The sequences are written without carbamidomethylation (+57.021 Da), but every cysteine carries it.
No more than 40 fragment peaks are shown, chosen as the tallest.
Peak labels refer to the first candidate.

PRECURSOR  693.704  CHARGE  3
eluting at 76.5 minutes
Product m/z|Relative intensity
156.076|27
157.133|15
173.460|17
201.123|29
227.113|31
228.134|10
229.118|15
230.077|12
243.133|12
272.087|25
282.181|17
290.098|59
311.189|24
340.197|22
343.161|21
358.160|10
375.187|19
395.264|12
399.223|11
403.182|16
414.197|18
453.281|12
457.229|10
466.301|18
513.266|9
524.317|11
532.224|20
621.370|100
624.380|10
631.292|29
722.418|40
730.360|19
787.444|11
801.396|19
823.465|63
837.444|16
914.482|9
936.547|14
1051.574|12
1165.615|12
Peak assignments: y1 +H 156.076, y2 +A 227.113, y3 +L 340.197, y4 +L 453.281, y5 +A 524.317, y6 +P 621.370, y6++ 311.189, y7 +T 722.418, y8 +T 823.465, y9 +L 936.547, y10 +D 1051.574, y11 +N 1165.615, b3 +SSD 290.098, b4 +I 403.182, b5 +E 532.224, b6 +V 631.292, b7 +V 730.360, b8 +A 801.396, b9 +I 914.482, b3-H2O 272.087, a4 375.187, DI-CO internal 201.123, IN internal 228.134, DI internal 229.118, ND internal 230.077, IE internal 243.133, PAL internal 282.181, IND internal 343.161, DIE internal 358.160, PALL internal 395.264, EVVA internal 399.223, AIND internal 414.197, DIEV internal 457.229, PALLA internal 466.301
Assignment: SSDIEVVAINDLTTPALLAH
Estimated confidence: high
Formula: C91H151N23O32
Intensity explained: 91%

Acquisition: Enzymatic digestion was performed using trypsin. Tandem mass spectra were obtained on Orbitrap Fusion by means of HCD fragmentation.